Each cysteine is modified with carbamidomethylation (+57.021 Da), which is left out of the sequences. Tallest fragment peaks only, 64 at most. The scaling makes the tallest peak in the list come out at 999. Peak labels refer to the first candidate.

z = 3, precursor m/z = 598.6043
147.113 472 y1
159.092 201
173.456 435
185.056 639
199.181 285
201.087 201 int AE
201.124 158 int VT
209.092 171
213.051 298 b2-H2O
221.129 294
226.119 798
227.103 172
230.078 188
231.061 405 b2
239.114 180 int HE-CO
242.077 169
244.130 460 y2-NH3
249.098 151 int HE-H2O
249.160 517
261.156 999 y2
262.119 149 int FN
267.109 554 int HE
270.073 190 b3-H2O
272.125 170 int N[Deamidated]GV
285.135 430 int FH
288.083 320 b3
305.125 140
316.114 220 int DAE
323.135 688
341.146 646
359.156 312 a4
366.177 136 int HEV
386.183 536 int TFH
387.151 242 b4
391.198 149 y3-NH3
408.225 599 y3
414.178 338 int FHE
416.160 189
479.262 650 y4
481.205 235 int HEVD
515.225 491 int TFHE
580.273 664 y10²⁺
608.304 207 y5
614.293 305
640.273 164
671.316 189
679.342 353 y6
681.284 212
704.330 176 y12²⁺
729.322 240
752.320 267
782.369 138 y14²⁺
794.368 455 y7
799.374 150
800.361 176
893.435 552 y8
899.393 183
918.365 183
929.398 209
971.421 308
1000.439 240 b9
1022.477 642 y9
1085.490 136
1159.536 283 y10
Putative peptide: DN[Deamidated]GVTFHEVDAEAFNK 98%
Modified residues: deamidation on N2 | Molecular formula: C78H112N20O29 | Monoisotopic mass: 1792.7904 Da | Precursor error: +0.4 ppm | Bond coverage: 13 of 15 | Protein: Bacterial extracellular solute-binding protein, family 7 (HMPREF0397_0438, D5RB53) | Residues: 297-312 | Residues whose order the peaks leave open: D1-N2, T5-F6

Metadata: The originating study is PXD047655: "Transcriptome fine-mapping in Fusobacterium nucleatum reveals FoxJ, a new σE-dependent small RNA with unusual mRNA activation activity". Source organism: Fusobacterium nucleatum subsp. nucleatum ATCC 23726. Conditions of this sample: strain: ATCC 23726; material: cells; genome: NZ_CP028109.1. Digested with trypsin. MS2 spectra: HCD, acquired on Orbitrap Fusion.